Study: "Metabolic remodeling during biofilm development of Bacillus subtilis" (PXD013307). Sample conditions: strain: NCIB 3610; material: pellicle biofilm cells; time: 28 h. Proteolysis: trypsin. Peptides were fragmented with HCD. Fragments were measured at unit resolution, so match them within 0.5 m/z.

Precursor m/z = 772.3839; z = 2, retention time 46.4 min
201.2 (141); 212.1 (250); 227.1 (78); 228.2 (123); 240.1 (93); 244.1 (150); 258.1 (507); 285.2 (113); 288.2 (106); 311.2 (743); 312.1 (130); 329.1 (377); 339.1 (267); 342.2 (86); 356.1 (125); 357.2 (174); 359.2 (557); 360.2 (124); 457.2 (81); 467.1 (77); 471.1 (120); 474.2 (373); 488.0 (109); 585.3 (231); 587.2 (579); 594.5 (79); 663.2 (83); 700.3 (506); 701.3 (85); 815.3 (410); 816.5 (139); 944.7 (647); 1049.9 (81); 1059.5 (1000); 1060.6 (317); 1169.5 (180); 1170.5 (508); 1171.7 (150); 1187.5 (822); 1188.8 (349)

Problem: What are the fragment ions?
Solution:
- b2, 201.2
- b3-H2O, 240.1
- b3, 258.1
- y2, 288.2
- a4, 329.1
- b4-H2O, 339.1
- y3-NH3, 342.2
- b4, 357.2
- y3, 359.2
- y3 isotope, 360.2
- a5 or y4-NH3, 457.2
- b5-H2O, 467.1
- y4, 474.2
- y10-H2O++, 585.3
- y5, 587.2
- y10++, 594.5
- y6, 700.3
- y6 isotope, 701.3
- y7, 815.3
- y7 isotope, 816.5
- y8, 944.7
- y9, 1059.5
- y9 isotope, 1060.6
- y10-H2O, 1169.5
- y10, 1187.5

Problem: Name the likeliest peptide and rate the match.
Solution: EAGVQDEDILDAIR
Probability correct: 99%